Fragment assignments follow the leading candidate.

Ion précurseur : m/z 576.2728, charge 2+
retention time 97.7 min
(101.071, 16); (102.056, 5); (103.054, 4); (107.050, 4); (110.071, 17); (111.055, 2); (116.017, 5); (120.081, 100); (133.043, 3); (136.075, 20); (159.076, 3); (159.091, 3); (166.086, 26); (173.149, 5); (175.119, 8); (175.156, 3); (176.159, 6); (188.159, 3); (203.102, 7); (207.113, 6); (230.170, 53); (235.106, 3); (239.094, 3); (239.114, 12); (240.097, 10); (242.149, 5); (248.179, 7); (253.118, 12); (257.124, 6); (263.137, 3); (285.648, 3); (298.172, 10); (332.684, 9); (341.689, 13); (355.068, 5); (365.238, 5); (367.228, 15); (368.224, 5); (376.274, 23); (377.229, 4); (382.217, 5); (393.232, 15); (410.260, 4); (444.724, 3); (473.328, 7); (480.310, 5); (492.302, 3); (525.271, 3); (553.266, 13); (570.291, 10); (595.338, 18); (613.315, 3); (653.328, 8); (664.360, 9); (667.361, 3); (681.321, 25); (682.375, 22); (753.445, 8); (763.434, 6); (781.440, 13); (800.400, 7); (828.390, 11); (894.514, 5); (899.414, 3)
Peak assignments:
166.086,y1 +F
253.118,y2 +S
393.232,b1 +(+229.16)-Y
553.266,b2 +C(+57.02)
681.321,b3 +Q
828.390,b4 +F
235.106,y2-18
365.238,a1
525.271,a2
653.328,a3
800.400,a4
101.071,imm(Q)
120.081,imm(F)
133.043,imm(C(cam))
136.075,imm(Y)
230.170,whole tag
Candidates, best first:
* (+229.16)-YC(+57.02)QFASF - firm
Modified residues: a TMT 6/10/11-plex tag on the N-terminus and carbamidomethylation on C2; Cleavages seen: 6 of 6; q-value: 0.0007; Stretches of unproven order: none

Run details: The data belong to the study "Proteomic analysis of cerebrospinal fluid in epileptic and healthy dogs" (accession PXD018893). Origin (species): Canis lupus familiaris. Experimental condition: material: cerebrospinal fluid. The protein sample was treated with trypsin for digestion. Instrument for these spectra: Q Exactive Plus.